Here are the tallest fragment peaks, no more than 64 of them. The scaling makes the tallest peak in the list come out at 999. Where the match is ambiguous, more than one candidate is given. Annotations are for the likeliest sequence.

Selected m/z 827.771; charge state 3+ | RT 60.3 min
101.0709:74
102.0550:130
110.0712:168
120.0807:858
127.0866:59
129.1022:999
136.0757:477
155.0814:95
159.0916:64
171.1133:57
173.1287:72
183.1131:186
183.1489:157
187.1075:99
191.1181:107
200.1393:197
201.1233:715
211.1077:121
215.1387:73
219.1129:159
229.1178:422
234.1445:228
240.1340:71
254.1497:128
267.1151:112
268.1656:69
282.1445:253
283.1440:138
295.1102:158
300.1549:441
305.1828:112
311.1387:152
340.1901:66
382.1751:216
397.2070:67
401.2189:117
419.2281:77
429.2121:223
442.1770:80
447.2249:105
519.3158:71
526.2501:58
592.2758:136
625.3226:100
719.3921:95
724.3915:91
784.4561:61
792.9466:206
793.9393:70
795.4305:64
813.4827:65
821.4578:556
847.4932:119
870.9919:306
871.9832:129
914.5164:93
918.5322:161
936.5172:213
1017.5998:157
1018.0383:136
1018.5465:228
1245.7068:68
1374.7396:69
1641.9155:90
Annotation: a1 102.0550, Imm-F 120.0807, int. GP-CO 127.0866, Imm-Y 136.0757, int. GP 155.0814, int. VA 171.1133, int. AF-CO 191.1181, int. AK 200.1393, a2 201.1233, b2-H2O 211.1077, int. TL 215.1387, int. AF 219.1129, b2 229.1178, y2 234.1445, int. VGP 254.1497, int. YM-CO 267.1151, int. GPI 268.1656, b3-H2O 282.1445, int. FY-CO 283.1440, int. YM 295.1102, b3 300.1549, y3 305.1828, int. FY 311.1387, int. PIE 340.1901, int. AFY 382.1751, int. GPIE 397.2070, a4 419.2281, b4-H2O 429.2121, int. FYM 442.1770, b4 447.2249, y5 519.3158, b5-H2O 592.2758, y7 719.3921, y15^2 792.9466, y16^2 821.4578, y8 847.4932, y17^2 870.9919, y9 918.5322, y18^2 936.5172, y10 1017.5998, y19^2 1018.0383, y19^2 13C 1018.5465, y12 1245.7068, y13 1374.7396, y16 1641.9155
Proposed sequence: EVAFYMVGPIEEVVAKAETLAKS (0.99)
PTMs: none; Chemical formula: C113H181N25O35S; Calculated monoisotopic mass: 2480.2873 Da; Matched intensity: 76%; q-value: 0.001; Protein match: ATP synthase subunit beta (LOC103512041, A0A3Q0J398); Protein positions: 273-295; Residues the ladder does not order: E1-V2, P9-I10, E12-V13, A17-E18, T19-L20, K22-S23

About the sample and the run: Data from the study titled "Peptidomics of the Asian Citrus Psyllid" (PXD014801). Sample: Diaphorina citri. Digestion: none; peptides measured without protease treatment. Acquired on Orbitrap Fusion Lumos.